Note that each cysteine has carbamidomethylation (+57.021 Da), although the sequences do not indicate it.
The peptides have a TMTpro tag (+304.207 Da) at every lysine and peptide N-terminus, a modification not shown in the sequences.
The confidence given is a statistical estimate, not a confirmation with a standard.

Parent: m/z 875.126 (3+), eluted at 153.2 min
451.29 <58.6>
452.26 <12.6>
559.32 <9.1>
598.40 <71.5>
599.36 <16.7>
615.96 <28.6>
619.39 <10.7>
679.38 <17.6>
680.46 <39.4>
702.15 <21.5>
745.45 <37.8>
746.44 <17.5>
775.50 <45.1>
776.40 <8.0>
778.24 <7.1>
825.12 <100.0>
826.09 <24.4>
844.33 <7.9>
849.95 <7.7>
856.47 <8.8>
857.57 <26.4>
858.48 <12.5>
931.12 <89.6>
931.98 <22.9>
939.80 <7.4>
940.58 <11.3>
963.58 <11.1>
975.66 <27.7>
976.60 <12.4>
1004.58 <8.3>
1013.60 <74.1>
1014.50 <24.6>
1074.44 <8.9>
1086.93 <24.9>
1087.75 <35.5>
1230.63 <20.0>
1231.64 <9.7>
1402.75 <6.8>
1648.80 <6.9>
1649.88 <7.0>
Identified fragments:
825.12 → b12++
931.12 → b14-H2O++
1013.60 → b15++
598.40 → y2
451.29 → y1
775.50 → b11++
745.45 → y3
615.96 → b8++
975.66 → y5
1086.93 → b16++
702.15 → b10++
1230.63 → b8
746.44 → y3 iso1
599.36 → y2 iso1
452.26 → y1 iso1
976.60 → y5 iso1
619.39 → b3
1231.64 → b8 iso1
559.32 → b7++
856.47 → y4-H2O
1004.58 → b6 or b15-H2O++
844.33 → b5
939.80 → b14++
1649.88 → b12 iso1
1648.80 → b12
1402.75 → b10
Sequence: AENPQCLLGDFVTEFFK, probability 0.99
Molecular formula: C108[13C]14H185N23[15N]4O34S | Monoisotopic mass: 2622.3649 Da | Backbone bonds with an ion: 10 of 16 | Protein's organism: Homo sapiens | Observed mass: 2622.356 Da

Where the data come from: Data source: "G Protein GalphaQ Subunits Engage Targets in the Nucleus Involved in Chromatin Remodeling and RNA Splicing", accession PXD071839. The sample was obtained from Homo sapiens. Sample details: strain: HEK293A; material: cells; extract: streptavidin pulldown of biotinylated proteins; multiplexed conditions: Galphaq(Q209L)-TurboID, Galphaq(wild type)-TurboID, TurboID-CaaX control. Protease for the digest: trypsin. Instrument: Orbitrap Fusion (fragmentation by CID). Low-resolution MS/MS; allow 0.5 m/z on fragment masses.